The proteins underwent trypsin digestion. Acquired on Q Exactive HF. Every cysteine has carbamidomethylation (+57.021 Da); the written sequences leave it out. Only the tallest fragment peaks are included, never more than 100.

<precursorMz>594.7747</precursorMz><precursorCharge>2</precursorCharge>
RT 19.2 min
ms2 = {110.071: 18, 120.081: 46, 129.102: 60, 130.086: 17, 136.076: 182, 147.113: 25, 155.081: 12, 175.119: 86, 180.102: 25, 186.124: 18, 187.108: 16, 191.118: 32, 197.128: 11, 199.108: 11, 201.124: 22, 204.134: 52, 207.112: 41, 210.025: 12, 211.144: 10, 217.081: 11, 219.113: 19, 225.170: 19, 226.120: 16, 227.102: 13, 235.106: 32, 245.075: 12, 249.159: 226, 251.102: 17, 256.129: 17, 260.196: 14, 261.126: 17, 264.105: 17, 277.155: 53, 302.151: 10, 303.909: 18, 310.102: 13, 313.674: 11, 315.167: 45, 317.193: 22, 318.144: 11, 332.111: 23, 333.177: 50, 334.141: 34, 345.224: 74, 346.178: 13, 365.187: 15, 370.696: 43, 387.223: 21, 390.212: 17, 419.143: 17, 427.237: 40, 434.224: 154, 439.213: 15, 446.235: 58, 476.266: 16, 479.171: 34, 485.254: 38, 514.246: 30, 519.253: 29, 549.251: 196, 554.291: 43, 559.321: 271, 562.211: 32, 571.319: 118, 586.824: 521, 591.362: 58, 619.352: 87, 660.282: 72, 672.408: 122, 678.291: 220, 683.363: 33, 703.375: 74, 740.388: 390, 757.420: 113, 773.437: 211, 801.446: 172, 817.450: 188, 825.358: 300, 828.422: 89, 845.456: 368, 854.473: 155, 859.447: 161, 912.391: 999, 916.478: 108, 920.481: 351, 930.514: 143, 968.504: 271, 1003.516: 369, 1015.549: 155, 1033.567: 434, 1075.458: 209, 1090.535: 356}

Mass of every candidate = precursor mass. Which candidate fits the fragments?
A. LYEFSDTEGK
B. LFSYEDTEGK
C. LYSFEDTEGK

Best fit: C
Series b and y, matched ions: 8 for A, 7 for B and 10 for C.

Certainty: 0.99
Marked peaks:
ion	m/z
imm(F)	120.081
y1-H2O	129.102
y1-NH3	130.086
imm(Y)	136.076
y1	147.113
y2-H2O	186.124
y2-NH3	187.108
y2	204.134
a2	249.159
b2	277.155
y3-H2O	315.167
y3	333.177
b3-H2O	346.178
y4	434.224
y5	549.251
y6-H2O	660.282
y6	678.291
y7	825.358
y8	912.391
y9	1075.458